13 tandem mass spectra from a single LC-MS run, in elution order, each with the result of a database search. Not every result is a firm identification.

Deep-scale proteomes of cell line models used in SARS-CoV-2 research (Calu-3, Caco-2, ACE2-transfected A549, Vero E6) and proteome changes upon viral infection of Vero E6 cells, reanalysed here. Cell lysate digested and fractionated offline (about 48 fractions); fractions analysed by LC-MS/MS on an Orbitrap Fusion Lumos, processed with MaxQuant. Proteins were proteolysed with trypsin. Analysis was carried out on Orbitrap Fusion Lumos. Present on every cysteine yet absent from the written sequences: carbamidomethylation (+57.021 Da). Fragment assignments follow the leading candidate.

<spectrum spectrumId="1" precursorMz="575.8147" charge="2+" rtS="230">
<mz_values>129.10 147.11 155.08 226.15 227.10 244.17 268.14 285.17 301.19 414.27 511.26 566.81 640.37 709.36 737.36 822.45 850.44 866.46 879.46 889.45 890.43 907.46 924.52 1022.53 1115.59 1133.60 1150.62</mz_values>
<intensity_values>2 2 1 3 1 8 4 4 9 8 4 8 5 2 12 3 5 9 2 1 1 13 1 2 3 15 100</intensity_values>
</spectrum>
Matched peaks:
129.10 y1-H2O
147.11 y1
226.15 y2-H2O
244.17 y2
301.19 y3
511.26 b5
566.81 precursor-H2O²⁺
640.37 y6
822.45 a8
850.44 b8
879.46 a9
889.45 b9-H2O
890.43 b9-NH3
907.46 b9
1150.62 precursor
First choice: GEPARPLEGPK
Est. probability: 0.65
Other contenders: GEPARPELGPK - 0.20
Two adjacent residues could be the other way round.

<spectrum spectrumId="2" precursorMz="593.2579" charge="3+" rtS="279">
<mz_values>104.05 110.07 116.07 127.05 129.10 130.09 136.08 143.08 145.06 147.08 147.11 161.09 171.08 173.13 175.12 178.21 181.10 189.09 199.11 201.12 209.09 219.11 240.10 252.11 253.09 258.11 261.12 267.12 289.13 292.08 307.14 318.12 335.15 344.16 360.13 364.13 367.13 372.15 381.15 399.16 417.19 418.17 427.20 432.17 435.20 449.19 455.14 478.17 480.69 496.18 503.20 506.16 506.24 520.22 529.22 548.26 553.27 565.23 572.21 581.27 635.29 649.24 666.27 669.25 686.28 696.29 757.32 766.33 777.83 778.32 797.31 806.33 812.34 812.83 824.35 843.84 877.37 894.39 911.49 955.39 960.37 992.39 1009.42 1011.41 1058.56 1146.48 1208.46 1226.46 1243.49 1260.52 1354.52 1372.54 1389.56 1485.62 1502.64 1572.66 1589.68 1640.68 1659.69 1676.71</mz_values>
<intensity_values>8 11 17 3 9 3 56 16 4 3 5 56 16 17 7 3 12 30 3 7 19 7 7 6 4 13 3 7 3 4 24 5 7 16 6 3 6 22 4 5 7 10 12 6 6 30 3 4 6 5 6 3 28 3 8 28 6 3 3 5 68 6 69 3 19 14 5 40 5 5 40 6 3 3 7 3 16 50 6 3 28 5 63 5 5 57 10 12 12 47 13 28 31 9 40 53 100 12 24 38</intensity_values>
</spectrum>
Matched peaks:
104.05 imm. M
110.07 imm. H
161.09 a2
171.08 b2-H2O
173.13 int. SL-CO
175.12 y1
189.09 b2
201.12 int. SL
252.11 int. NH
253.09 int. HD
258.11 b3-H2O
318.12 y2-NH3
335.15 y2
367.13 int. NHD
381.15 int. ENH
432.17 y3-NH3
449.19 y3
548.26 y4
565.23 y9-NH3²⁺
635.29 y5
686.28 y11-H2O²⁺
766.33 y6
877.37 y7-NH3
894.39 y7
992.39 y8-NH3
1009.42 y8
1146.48 y9
1243.49 y10-NH3
1260.52 y10
1372.54 y11-NH3
1389.56 y11
1485.62 y12-NH3
1502.64 y12
1572.66 y13-NH3
1589.68 y13
1659.69 y14-NH3
1676.71 y14
First choice: TSSLENHDQMSVNCR
Est. probability: 0.99

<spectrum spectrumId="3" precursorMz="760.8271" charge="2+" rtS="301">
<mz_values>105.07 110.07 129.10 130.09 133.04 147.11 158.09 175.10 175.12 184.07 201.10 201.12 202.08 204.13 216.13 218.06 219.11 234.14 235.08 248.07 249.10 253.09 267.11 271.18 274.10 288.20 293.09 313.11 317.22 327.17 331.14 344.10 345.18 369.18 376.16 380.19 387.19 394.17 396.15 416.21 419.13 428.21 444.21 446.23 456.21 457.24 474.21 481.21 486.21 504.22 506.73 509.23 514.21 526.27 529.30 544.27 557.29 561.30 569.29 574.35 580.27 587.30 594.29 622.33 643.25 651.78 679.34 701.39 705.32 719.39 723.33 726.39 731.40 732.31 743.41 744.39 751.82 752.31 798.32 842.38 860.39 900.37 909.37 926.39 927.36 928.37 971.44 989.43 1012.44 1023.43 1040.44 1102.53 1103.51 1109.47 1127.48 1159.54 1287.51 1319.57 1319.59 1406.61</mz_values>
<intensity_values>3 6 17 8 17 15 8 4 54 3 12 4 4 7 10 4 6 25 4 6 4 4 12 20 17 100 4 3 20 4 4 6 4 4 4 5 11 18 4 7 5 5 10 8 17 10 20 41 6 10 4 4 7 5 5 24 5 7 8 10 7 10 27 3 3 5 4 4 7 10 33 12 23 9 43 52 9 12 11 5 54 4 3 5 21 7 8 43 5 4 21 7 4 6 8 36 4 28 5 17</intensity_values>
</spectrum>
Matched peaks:
110.07 imm. H
129.10 y1-H2O
130.09 y1-NH3
133.04 imm. C(cam)
147.11 y1
184.07 b3-H2O
202.08 b3
216.13 y2-H2O
218.06 int. CG
234.14 y2
248.07 int. SC
249.10 int. EH-H2O
267.11 int. EH
344.10 b4-H2O
376.16 y3-H2O
380.19 int. LEH
394.17 y3
396.15 int. EHE
419.13 b5
481.21 y4
486.21 y8-H2O²⁺
509.23 int. LEHE
514.21 b6-H2O
580.27 y10²⁺
594.29 y5
643.25 b7-H2O
651.78 y11-NH3²⁺
705.32 y6-H2O
723.33 y6
732.31 y13²⁺
751.82 precursor-H2O²⁺
752.31 precursor-NH3²⁺
798.32 b8
842.38 y7-H2O
860.39 y7
927.36 b9
989.43 y8
1040.44 b10
1109.47 b11-H2O
1127.48 b11
1159.54 y10
1287.51 b12
1319.57 y11
1406.61 y12
First choice: GGSCGLEHELSCSK
Est. probability: 0.99

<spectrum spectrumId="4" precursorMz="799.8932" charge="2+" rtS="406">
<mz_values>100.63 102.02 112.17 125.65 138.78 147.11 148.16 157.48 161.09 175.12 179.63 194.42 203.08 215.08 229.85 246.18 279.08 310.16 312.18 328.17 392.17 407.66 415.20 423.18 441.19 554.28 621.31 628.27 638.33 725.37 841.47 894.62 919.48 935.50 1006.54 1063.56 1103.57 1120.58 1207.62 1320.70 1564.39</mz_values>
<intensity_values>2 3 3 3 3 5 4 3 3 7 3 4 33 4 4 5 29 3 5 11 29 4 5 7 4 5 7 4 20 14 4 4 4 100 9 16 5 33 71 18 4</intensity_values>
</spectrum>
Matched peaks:
175.12 y1
215.08 b2-CH4SO
279.08 b2
312.18 y2
328.17 b3-CH4SO
392.17 b3
621.31 y5-NH3
638.33 y5
725.37 y6
935.50 y8
1006.54 y9
1063.56 y10
1120.58 y11
1207.62 y12
1320.70 y13
First choice: MM[Oxidation]LSGGAPLSPQTHR
Est. probability: 0.55
Other contenders: M[Oxidation]MLSGGAPLSPQTHR - 0.45
Localization is not certain.

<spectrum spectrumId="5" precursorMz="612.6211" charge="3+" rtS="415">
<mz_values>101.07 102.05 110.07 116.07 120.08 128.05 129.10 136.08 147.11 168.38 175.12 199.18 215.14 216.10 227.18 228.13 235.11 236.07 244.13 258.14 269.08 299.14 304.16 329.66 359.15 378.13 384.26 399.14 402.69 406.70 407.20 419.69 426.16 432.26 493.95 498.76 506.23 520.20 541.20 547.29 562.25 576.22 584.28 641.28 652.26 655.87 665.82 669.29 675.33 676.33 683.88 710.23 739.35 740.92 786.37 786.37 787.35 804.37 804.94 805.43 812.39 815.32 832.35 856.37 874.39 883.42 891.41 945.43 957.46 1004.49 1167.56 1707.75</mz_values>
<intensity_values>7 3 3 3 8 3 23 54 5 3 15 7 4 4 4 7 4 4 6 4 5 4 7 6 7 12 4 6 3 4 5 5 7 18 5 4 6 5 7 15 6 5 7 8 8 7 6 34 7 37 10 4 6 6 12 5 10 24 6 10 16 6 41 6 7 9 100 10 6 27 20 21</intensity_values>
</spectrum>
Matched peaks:
101.07 imm. Q
102.05 imm. E
120.08 imm. F
136.08 imm. Y
175.12 y1
216.10 int. SQ
244.13 b2
258.14 int. KE
304.16 y2
329.66 y5-H2O²⁺
359.15 b3
378.13 int. DDF
402.69 y6²⁺
426.16 int. DFY
432.26 y3
506.23 b4
541.20 int. DDFY
547.29 y4
584.28 y9²⁺
652.26 b5-NH3
665.82 y10²⁺
669.29 b5
676.33 y5
739.35 y11²⁺
786.37 y6-H2O
787.35 y6-NH3
804.37 y6
815.32 b6-NH3
832.35 b6
874.39 y7-NH3
891.41 y7
945.43 b7
1004.49 y8
1167.56 y9
1707.75 y13
First choice: KDDFYYLSQEDKER
Est. probability: 0.99

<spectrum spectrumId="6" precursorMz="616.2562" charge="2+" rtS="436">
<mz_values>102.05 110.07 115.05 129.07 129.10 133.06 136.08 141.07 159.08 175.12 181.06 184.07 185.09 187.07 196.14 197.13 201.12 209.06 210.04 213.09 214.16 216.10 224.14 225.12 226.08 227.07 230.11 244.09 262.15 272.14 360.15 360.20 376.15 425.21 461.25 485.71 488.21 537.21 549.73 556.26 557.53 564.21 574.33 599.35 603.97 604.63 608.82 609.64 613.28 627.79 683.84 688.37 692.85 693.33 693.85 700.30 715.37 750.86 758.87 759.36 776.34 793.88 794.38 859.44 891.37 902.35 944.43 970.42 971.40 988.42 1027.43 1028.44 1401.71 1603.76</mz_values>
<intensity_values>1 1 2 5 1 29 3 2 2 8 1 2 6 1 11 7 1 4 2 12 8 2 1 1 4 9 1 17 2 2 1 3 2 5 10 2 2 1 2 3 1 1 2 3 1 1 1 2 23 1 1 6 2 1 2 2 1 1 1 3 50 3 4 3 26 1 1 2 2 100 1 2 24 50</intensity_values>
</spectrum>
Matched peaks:
136.08 imm. Y
175.12 y1
185.09 int. PD-CO
213.09 int. PD
216.10 a2
226.08 b2-H2O
227.07 b2-NH3
244.09 b2
262.15 y2
376.15 int. PDY
425.21 y3
485.71 y8-H2O²⁺
549.73 y9-H2O²⁺
556.26 y4
564.21 int. PDYGM
613.28 y5
776.34 y6
891.37 y7
988.42 y8
First choice: DQPDYGMYSR
Est. probability: 0.99

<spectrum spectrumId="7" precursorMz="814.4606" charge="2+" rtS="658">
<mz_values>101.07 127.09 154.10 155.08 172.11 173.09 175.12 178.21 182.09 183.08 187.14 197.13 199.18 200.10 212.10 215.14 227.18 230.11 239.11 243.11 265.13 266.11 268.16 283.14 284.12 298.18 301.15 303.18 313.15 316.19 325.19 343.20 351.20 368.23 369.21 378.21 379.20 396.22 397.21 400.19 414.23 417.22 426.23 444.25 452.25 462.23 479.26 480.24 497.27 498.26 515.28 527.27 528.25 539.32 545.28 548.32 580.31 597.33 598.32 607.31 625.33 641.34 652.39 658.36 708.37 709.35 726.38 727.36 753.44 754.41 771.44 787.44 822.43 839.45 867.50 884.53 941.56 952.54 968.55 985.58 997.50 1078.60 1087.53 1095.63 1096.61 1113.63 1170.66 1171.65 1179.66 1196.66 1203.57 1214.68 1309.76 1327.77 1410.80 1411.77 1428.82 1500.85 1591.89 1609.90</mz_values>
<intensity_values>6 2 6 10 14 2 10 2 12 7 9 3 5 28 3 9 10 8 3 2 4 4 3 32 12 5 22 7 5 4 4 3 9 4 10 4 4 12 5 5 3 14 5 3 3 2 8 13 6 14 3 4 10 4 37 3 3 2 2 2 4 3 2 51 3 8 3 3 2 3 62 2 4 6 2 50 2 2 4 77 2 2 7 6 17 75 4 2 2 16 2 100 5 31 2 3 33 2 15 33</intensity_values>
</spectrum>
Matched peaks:
101.07 a1
155.08 int. AT-H2O
172.11 a2
173.09 int. AT
175.12 y1
182.09 b2-H2O
183.08 b2-NH3
187.14 int. TL-CO
197.13 int. TL-H2O
199.18 int. LL-CO
200.10 b2
212.10 int. TQ-H2O
215.14 int. TL
227.18 int. LL
230.11 int. TQ
243.11 int. QN
283.14 b3-H2O
284.12 b3-NH3
298.18 int. TLT-H2O
301.15 b3
303.18 y3
316.19 int. TLT
325.19 int. LTQ-H2O
343.20 int. LTQ
396.22 b4-H2O
397.21 b4-NH3
400.19 y4-NH3
414.23 b4
417.22 y4
444.25 int. TLTQ
497.27 b5-H2O
498.26 b5-NH3
515.28 b5
528.25 y5-NH3
545.28 y5
548.32 y10-H2O²⁺
625.33 b6-H2O
658.36 y6
726.38 b7-H2O
727.36 b7-NH3
754.41 y7-NH3
771.44 y7
839.45 b8-H2O
867.50 y8-NH3
884.53 y8
952.54 b9-H2O
968.55 y9-NH3
985.58 y9
1095.63 y10-H2O
1096.61 y10-NH3
1113.63 y10
1214.68 y11
1309.76 y12-H2O
1327.77 y12
1410.80 y13-H2O
1428.82 y13
First choice: QATLTQTLLIQNGAR
Est. probability: 0.99

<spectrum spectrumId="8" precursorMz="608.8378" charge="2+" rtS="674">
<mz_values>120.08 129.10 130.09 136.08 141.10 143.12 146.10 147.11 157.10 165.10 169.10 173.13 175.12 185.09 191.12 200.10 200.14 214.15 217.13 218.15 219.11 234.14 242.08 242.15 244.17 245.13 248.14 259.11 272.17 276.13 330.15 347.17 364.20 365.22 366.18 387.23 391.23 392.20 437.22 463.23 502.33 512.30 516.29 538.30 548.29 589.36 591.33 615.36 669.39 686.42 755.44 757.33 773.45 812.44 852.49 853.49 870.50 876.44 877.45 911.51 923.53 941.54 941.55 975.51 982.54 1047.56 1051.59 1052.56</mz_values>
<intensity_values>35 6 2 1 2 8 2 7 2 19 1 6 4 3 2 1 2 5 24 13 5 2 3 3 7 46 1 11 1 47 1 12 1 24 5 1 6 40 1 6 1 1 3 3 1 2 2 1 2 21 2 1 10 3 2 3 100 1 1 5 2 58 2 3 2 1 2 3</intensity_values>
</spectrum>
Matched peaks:
120.08 imm. F
141.10 int. AP-CO
157.10 int. PS-CO
169.10 int. AP
175.12 y1
185.09 int. PS
200.10 int. QA
248.14 a2
259.11 b2-NH3
276.13 b2
330.15 b3-NH3
347.17 b3
387.23 y7²⁺
502.33 y4
589.36 y5
669.39 y6-NH3
686.42 y6
755.44 y7-H2O
773.45 y7
852.49 y8-H2O
870.50 y8
923.53 y9-H2O
941.54 y9
1051.59 y10-H2O
1052.56 y10-NH3
First choice: FQAPSPSTLLR
Est. probability: 0.99

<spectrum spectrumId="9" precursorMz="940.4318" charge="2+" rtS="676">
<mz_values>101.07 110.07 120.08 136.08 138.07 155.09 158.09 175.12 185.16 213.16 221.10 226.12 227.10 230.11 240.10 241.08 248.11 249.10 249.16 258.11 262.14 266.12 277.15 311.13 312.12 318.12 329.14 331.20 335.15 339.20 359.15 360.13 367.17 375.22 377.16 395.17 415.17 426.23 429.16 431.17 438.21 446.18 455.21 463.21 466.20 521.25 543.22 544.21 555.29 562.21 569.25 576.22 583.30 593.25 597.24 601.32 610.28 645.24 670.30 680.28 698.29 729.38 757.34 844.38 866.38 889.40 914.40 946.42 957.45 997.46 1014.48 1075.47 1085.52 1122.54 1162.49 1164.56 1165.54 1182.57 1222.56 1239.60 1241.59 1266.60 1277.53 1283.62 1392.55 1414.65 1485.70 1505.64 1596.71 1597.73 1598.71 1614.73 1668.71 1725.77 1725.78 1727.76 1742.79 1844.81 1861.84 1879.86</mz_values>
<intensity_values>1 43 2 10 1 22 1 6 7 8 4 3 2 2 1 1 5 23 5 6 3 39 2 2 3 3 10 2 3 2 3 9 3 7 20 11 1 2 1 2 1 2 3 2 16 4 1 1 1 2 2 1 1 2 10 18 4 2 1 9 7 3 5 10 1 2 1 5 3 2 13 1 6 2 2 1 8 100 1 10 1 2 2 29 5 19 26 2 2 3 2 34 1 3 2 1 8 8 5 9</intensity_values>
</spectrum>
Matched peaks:
101.07 imm. Q
110.07 imm. H
120.08 imm. F
158.09 y1-NH3
175.12 y1
230.11 int. QE-CO
240.10 int. QE-H2O
248.11 b2-H2O
249.10 b2-NH3
258.11 int. QE
266.12 b2
311.13 int. QEA-H2O
318.12 y2-NH3
329.14 int. QEA
335.15 y2
377.16 b3-H2O
395.17 b3
426.23 int. P[Oxidation]AGLA
438.21 a4
446.18 y3-NH3
463.21 y3
466.20 b4
569.25 a5
593.25 y4-NH3
597.24 b5
610.28 y4
680.28 b6-H2O
698.29 b6
757.34 y5
1165.54 y10-NH3
1182.57 y10
1266.60 y11-NH3
1283.62 y11
1414.65 y12
1485.70 y13
1596.71 y14-H2O
1597.73 y14-H2O+i
1614.73 y14
1725.77 y15-NH3
1742.79 y15
1879.86 precursor
First choice: HQEAMTP[Oxidation]AGLAFFQCR
Est. probability: 0.99

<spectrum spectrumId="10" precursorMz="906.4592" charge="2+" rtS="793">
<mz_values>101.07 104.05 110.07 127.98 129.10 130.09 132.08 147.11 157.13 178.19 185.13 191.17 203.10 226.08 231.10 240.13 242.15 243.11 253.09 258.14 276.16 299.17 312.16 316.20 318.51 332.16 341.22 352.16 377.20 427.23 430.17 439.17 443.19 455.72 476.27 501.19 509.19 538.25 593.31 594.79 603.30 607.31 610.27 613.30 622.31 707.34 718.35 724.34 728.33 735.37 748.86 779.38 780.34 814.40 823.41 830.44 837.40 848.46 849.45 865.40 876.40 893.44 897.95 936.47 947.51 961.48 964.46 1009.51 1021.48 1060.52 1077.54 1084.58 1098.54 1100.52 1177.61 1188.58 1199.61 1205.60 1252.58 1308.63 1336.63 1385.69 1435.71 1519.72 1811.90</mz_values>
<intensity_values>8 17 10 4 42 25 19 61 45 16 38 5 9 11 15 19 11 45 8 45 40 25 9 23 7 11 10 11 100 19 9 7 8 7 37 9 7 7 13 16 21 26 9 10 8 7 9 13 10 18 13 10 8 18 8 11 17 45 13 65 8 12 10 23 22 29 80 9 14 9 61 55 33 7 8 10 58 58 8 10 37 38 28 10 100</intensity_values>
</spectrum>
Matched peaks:
101.07 imm. Q
104.05 imm. M
110.07 imm. H
129.10 y1-H2O
130.09 y1-NH3
147.11 y1
157.13 a2
185.13 b2
203.10 int. TE-CO
231.10 int. TE
242.15 int. LQ
243.11 int. NQ
253.09 int. DH
258.14 y2-H2O
276.16 y2
299.17 b3
332.16 int. MVT
352.16 int. DHV
377.20 y3
427.23 b4
476.27 y4
594.79 b10-NH3²⁺
603.30 b10²⁺
607.31 y5
613.30 b5
718.35 y6-NH3
728.33 b6
735.37 y6
748.86 y12-NH3²⁺
814.40 y13²⁺
830.44 y7-H2O
837.40 a7
848.46 y7
865.40 b7
897.95 precursor-NH3²⁺
936.47 a8
947.51 y8
964.46 b8
1060.52 b9-NH3
1077.54 b9
1084.58 y9
1177.61 a10
1188.58 b10-NH3
1199.61 y10
1205.60 b10
1336.63 b11
1385.69 y11
1435.71 b12
1519.72 b13-NH3
1811.90 precursor
First choice: ALNQWDHVLQMVTEK
Est. probability: 0.99

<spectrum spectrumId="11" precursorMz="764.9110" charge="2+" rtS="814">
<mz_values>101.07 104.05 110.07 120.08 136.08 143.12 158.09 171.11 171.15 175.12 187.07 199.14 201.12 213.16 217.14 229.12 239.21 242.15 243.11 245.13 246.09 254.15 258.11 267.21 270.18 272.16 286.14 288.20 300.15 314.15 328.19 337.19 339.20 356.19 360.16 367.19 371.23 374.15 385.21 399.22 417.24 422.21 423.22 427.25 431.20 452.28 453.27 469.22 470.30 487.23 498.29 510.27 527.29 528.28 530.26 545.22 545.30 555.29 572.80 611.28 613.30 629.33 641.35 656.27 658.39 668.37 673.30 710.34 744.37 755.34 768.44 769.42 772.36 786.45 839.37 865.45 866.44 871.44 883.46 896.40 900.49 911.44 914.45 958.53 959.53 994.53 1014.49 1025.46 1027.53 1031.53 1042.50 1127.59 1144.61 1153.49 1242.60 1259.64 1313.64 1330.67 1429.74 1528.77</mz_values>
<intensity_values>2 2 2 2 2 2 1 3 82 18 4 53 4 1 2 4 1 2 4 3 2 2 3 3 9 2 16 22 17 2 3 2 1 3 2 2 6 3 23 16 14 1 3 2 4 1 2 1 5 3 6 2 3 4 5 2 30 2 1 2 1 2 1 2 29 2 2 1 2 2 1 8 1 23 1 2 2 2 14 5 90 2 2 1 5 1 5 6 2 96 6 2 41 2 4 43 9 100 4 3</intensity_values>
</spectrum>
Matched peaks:
101.07 imm. Q
104.05 imm. M
143.12 int. VA-CO
158.09 y1-NH3
171.11 int. VA
171.15 a2
175.12 y1
187.07 int. AD
199.14 b2
201.12 int. DL-CO
217.14 int. LM-CO
229.12 int. DL
242.15 int. QI
243.11 int. NQ
245.13 int. LM
246.09 int. MN
258.11 int. QE
270.18 b3
286.14 int. VAD
288.20 y2
300.15 int. ADL
356.19 int. NQI
360.16 int. DLM
367.19 b4-H2O
374.15 int. MNQ
385.21 b4
399.22 int. VADL
417.24 y3
431.20 int. ADLM
470.30 a5
487.23 int. LMNQ
498.29 b5
527.29 y4-H2O
528.28 y4-NH3
545.30 y4
629.33 b6
641.35 y5-NH3
658.39 y5
768.44 y6-H2O
769.42 y6-NH3
786.45 y6
883.46 y7-NH3
900.49 y7
1014.49 y8-NH3
1031.53 y8
1127.59 y9-NH3
1144.61 y9
1242.60 y10-NH3
1259.64 y10
1313.64 y11-NH3
1330.67 y11
1429.74 y12
First choice: VVADLMNQIQELR
Est. probability: 0.99

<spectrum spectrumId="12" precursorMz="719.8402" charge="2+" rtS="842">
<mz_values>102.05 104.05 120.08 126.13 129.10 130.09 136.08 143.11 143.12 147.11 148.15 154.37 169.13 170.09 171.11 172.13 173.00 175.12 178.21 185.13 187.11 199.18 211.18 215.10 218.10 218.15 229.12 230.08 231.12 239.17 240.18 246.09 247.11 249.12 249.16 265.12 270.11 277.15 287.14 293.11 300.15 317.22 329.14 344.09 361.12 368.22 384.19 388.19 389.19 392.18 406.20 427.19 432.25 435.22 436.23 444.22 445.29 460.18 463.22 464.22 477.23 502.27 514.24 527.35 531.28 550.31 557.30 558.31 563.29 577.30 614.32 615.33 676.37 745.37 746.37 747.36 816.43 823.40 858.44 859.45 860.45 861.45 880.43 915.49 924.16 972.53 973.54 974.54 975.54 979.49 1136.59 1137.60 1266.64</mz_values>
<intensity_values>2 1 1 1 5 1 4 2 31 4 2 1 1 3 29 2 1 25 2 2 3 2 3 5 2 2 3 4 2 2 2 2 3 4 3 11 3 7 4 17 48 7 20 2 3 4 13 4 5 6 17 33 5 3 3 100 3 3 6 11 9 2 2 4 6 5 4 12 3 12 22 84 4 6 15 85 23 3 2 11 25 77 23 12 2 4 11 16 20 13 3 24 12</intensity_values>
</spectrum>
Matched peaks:
104.05 imm. M
129.10 y1-H2O
130.09 y1-NH3
147.11 y1
187.11 a2
215.10 b2
317.22 y3
329.14 b3
432.25 y4
460.18 b4
563.29 y5
676.37 y6
816.43 y8-CH4SO
823.40 y7
880.43 y8
915.49 y9-CH4SO
979.49 y9
First choice: VDNMVGM[Oxidation]LMDGLK
Est. probability: 0.90

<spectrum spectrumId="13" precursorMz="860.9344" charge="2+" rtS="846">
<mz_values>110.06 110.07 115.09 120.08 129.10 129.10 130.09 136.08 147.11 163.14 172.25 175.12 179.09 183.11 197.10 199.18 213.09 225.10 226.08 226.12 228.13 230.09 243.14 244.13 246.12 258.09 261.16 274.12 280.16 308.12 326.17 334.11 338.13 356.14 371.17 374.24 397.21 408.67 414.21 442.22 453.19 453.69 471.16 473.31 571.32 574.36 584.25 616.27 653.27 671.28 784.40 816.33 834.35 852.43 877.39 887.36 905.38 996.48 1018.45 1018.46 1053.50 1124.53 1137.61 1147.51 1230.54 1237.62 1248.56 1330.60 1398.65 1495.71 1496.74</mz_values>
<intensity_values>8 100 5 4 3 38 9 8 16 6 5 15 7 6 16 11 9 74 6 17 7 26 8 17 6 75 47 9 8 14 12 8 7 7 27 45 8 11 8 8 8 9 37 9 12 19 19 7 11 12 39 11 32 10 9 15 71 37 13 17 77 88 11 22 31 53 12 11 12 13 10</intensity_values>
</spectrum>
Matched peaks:
110.07 imm. H
129.10 y1-H2O
130.09 y1-NH3
136.08 imm. Y
147.11 y1
197.10 a2
225.10 b2
228.13 int. LN
244.13 y2-NH3
261.16 y2
334.11 int. SMD
338.13 b3-H2O
356.14 b3
374.24 y3
408.67 b7-H2O²⁺
453.19 b8²⁺
453.69 b8²⁺+i
471.16 b4
473.31 y4
574.36 y5
584.25 b5
653.27 b6-H2O
671.28 b6
816.33 b7-H2O
834.35 b7
852.43 precursor-NH3²⁺
877.39 a8
887.36 b8-H2O
905.38 b8
1018.46 b9
1137.61 y10
1147.51 b10
1230.54 b11-H2O
1248.56 b11
First choice: HSMDLSYALETVLNK
Est. probability: 0.99